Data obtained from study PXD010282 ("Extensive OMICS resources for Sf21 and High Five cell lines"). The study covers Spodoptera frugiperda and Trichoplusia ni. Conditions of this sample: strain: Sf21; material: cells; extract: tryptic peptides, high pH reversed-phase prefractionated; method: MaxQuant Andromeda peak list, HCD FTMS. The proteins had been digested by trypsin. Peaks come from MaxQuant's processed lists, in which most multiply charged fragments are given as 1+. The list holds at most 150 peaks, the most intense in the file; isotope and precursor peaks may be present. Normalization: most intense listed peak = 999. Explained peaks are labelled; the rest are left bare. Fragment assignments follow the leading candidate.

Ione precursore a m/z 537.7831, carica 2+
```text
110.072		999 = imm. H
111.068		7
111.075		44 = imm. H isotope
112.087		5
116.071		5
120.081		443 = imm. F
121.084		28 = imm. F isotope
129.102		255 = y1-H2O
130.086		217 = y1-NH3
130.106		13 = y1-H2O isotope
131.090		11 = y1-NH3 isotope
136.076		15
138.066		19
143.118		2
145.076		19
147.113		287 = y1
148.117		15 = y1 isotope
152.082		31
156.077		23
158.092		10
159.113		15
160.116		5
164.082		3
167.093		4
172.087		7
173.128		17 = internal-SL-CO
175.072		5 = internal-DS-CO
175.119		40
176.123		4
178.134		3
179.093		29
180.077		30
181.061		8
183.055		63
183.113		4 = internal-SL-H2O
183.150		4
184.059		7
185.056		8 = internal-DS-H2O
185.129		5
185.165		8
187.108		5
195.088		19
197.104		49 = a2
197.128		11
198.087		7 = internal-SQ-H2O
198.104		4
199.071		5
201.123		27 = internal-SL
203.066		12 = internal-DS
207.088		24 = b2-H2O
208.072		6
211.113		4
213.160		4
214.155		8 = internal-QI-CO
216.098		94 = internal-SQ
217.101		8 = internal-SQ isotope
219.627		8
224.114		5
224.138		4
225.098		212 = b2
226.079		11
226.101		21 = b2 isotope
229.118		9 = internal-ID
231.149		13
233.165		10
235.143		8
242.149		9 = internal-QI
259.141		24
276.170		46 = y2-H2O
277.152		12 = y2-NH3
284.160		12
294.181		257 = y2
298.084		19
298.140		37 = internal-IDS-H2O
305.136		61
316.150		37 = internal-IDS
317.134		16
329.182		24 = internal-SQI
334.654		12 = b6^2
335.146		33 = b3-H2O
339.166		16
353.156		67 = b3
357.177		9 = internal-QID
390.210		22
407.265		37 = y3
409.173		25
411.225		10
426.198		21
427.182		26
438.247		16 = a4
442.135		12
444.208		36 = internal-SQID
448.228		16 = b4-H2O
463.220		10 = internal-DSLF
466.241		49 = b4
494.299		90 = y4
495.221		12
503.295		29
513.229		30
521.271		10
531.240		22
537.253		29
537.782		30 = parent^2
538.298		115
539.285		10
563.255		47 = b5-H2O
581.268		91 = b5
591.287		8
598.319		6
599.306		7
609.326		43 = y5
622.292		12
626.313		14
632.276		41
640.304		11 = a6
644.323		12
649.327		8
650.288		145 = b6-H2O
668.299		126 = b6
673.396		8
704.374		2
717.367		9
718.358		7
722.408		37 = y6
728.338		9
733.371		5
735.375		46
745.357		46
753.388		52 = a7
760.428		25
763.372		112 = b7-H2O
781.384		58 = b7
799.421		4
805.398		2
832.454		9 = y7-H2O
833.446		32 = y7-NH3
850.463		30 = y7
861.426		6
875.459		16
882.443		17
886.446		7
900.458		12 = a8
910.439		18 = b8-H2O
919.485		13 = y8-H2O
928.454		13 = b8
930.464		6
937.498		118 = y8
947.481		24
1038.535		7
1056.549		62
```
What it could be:
* HSQIDSLFK | very strong, 99%
Formula: C48H75N13O15
Theoretical neutral mass: 1073.5506 Da
Precursor error: +1.0 ppm
Explained intensity: 76%
Order not fixed by the main ion series: none